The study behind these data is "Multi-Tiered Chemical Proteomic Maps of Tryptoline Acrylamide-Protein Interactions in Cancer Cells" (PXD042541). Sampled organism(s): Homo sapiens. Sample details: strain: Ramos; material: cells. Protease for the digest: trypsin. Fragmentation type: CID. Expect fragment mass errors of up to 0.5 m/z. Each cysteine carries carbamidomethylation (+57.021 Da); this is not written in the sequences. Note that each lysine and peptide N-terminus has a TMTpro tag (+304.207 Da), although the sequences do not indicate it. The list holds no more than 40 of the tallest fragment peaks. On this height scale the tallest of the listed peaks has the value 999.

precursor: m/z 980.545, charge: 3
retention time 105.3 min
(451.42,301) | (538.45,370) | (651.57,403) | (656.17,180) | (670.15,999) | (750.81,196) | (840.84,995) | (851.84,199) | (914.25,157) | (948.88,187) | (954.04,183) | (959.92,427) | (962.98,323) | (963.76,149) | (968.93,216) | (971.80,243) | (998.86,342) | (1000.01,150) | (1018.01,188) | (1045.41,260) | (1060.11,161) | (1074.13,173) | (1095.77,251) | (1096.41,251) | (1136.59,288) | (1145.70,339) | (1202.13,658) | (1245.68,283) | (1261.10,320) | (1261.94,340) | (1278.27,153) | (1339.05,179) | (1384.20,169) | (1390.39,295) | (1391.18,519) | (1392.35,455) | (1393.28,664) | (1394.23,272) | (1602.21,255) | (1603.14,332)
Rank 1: NGETSLKPEDFDFTVLSK (99%)
PTMs: only the fixed ones; Intensity explained: 52%; Cleavages seen: 11 of 17; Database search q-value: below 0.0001; Source protein: Methyl-CpG-binding domain protein 4 (MBD4, O95243); Precursor neutral mass: 2938.613 Da; Order not shown by the fragments: N1-S5, P8-D10
Fragment annotation:
451.42 → y1
538.45 → y2
651.57 → y3
670.15 → b7 2+
750.81 → y4
840.84 → b10 2+
851.84 → y5
914.25 → b11 2+
971.80 → b12 2+
998.86 → y6
1000.01 → y6 13C
1018.01 → y12 2+
1045.41 → b13 2+
1074.13 → y13 2+
1095.77 → b14 2+ or y7-H2O
1202.13 → b16 2+
1261.10 → y8 or y17 2+
1339.05 → b7
1602.21 → y11